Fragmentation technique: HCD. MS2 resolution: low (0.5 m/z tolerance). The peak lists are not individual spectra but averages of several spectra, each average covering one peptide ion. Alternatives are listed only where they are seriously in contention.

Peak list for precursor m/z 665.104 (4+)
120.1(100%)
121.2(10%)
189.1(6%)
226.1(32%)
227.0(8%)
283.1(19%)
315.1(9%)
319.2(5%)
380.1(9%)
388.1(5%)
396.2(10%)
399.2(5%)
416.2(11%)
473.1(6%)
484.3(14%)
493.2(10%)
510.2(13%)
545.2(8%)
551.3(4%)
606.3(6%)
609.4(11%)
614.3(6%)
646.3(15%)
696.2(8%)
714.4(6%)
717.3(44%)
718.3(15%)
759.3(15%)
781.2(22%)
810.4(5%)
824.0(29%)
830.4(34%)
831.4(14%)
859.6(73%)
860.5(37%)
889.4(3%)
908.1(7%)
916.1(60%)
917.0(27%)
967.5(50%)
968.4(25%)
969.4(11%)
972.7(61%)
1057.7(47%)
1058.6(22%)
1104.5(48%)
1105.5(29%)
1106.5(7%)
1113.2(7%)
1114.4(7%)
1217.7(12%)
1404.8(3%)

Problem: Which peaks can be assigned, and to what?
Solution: 545.2 [y4]; 646.3 [y5 +T]; 717.3 [y6 +A]; 830.4 [y7 +I]; 967.5 [y8 +H]; 484.3 [y8 2+]; 1104.5 [y9 +H]; 1217.7 [y10 +I]; 609.4 [y10 2+]; 759.3 [y12 2+ +NW]; 824.0 [y13 2+ +E]; 859.6 [y14 2+ +A]; 916.1 [y15 2+ +I]; 972.7 [y16 2+ +L]; 1057.7 [y18 2+ +GL]; 319.2 [b4]; 714.4 [b8]; 399.2 [y3-NH3]; 696.2 [b8-H2O]; 810.4 [b9-NH3]; 388.1 [a5]; 416.2 [y3 or b5]; 120.1 [F immonium]; 718.3 [y6 iso1]; 831.4 [y7 iso1]; 968.4 [y8 iso1]; 1105.5 [y9 iso1]

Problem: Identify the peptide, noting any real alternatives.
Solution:
* GFGGPQGLLIAENWIHHIATELQR (confidence 99%)